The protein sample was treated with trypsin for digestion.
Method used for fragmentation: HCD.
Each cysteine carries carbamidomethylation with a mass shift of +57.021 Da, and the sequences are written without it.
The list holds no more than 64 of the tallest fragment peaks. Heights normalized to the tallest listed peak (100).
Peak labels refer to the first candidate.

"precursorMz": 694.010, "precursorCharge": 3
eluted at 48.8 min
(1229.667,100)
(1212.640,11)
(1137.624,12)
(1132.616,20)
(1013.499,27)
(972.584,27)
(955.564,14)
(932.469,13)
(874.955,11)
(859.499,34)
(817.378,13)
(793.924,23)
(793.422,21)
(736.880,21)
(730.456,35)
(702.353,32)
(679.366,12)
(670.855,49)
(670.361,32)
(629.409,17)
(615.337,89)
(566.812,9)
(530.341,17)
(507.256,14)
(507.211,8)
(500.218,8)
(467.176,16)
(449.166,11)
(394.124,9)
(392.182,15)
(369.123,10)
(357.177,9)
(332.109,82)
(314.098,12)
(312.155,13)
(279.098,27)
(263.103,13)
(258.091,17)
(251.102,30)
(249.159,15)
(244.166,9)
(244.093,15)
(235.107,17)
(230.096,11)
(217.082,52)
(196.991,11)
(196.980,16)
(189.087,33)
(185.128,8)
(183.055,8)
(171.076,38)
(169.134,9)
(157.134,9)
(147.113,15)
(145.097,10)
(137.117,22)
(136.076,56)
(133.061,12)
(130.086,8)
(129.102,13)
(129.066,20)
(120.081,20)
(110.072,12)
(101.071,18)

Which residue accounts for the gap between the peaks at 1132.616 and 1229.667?
The gap equals 97.051 and corresponds to proline (P), which has a residue mass of 97.053.

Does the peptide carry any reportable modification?
No, none.

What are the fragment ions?
147.113: y1
530.341: y4
629.409: y5
730.456: y6
859.499: y7
972.584: y8
1132.616: y9
566.812: y9++
1229.667: y10
615.337: y10++
679.366: y11++
736.880: y12++
793.422: y13++
874.955: y14++
932.469: y15++
217.082: b2
332.109: b3
129.102: y1-H2O
130.086: y1-NH3
955.564: y8-NH3
1212.640: y10-NH3
670.361: y11-H2O++
670.855: y11-NH3++
314.098: b3-H2O
189.087: a2
230.096: PC-CO internal
244.093: DQ internal
251.102: DY-CO internal
258.091: PC internal
279.098: DY internal
357.177: LDQ internal
392.182: DYL internal
394.124: DDY internal
500.218: PCLE internal
507.211: DDYL internal
101.071: imm Q
136.076: imm Y
793.924: y13++ M+1

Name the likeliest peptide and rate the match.
TDDYLDQPCLETVNRIK, 0.90

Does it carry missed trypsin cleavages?
missed=1; after R15.

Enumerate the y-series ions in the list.
y1, y4, y5, y6, y7, y8, y9, y10, y11, y12, y13, y14 and y15.

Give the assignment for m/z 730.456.
The peak at m/z 730.456 belongs to y6, i.e. the last 6 residues (TVNRIK), charge 1+.